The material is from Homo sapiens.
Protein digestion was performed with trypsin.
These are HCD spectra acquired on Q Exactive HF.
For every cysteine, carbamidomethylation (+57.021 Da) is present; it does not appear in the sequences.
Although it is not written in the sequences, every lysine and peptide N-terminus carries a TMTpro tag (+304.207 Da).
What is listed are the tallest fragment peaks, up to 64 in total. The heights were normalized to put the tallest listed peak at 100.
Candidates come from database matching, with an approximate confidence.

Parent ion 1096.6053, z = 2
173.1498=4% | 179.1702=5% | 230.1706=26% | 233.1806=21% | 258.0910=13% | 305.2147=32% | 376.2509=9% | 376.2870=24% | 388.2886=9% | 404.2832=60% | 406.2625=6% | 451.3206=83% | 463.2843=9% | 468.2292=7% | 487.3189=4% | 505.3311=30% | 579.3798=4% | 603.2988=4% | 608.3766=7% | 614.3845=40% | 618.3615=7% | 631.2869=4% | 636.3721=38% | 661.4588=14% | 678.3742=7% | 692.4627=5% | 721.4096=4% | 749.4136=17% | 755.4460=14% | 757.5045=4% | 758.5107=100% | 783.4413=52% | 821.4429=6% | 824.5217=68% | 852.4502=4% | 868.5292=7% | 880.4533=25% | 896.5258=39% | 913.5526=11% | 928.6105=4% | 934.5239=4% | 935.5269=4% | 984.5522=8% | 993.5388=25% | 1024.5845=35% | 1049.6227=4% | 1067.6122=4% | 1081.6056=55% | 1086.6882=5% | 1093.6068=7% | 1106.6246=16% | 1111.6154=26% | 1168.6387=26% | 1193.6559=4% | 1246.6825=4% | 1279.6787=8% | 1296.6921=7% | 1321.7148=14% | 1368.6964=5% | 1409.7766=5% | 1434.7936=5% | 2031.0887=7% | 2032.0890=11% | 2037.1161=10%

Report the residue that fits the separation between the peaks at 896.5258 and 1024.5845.
Gap: 128.0587 | Match: glutamine (Q) | Residue mass: 128.0586

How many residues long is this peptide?
The peptide is 13 residues long.

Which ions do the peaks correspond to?
y1 at 451.3206 | y2 at 614.3845 | y4 at 824.5217 | y5 at 984.5522 | y6 at 1081.6056 | y7 at 1168.6387 | y8 at 1296.6921 | y9 at 1409.7766 | b1 at 404.2832 | b2 at 505.3311 | b3 at 636.3721 | b4 at 783.4413 | b5 at 896.5258 | b6 at 1024.5845 | b7 at 1111.6154 | b9 at 1368.6964 | y8-NH3 at 1279.6787 | b2-H2O at 487.3189 | b3-H2O at 618.3615 | b7-H2O at 1093.6068 | a1 at 376.2870 | a3 at 608.3766 | a4 at 755.4460 | a5 at 868.5292 | int. PC at 258.0910 | int. PCPL at 468.2292 | cleaved tag at 305.2147

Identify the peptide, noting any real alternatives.
VTMFLQSPCPLYK
Reliability: 90%
Likely also present: ASTNAMLISAGLPPLK, 2+, precursor 1096.65. Ions: b2 at 463.2843 | y3 at 661.4588 | b4 at 678.3742 | b5 at 749.4136 | y4 at 758.5107 | b6 at 880.4533 | y6 at 928.6105 | b7 at 993.5388 | y8 at 1086.6882 | b8 at 1106.6246 | b9 at 1193.6559 | b11 at 1321.7148 | b12 at 1434.7936